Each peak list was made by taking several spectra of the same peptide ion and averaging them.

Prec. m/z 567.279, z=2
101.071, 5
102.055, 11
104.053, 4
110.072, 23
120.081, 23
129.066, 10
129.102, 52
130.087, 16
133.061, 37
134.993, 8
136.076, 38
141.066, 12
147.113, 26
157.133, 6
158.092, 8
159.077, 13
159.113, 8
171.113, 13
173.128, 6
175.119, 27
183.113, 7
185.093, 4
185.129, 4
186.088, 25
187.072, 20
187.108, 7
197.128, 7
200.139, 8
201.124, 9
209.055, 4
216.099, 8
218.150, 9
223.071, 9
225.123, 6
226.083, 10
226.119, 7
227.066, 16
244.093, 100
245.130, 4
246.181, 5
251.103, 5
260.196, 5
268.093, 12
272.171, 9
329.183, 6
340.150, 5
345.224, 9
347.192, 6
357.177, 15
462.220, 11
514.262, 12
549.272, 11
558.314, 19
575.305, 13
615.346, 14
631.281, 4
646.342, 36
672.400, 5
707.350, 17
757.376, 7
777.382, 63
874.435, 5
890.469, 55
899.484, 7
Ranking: {"DQIMALDEAK": "99%"}
Modifications: none
Formula: C47H80N12O18S
Backbone bonds with an ion: 8 of 9
Peaks accounted for: 101.071 = imm. Q, 102.055 = imm. E, 104.053 = imm. M, 129.102 = y1-H2O, 130.087 = y1-NH3, 147.113 = y1, 157.133 = AL-CO internal, 185.129 = AL internal, 200.139 = y2-H2O, 201.124 = y2-NH3, 216.099 = a2, 218.150 = y2, 226.083 = b2-H2O, 227.066 = b2-NH3, 244.093 = b2, 245.130 = IM internal, 329.183 = a3, 340.150 = b3-NH3, 347.192 = y3, 357.177 = b3, 462.220 = y4, 575.305 = y5, 646.342 = y6, 777.382 = y7, 890.469 = y8

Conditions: Derived from Escherichia coli. Peptides were fragmented with HCD.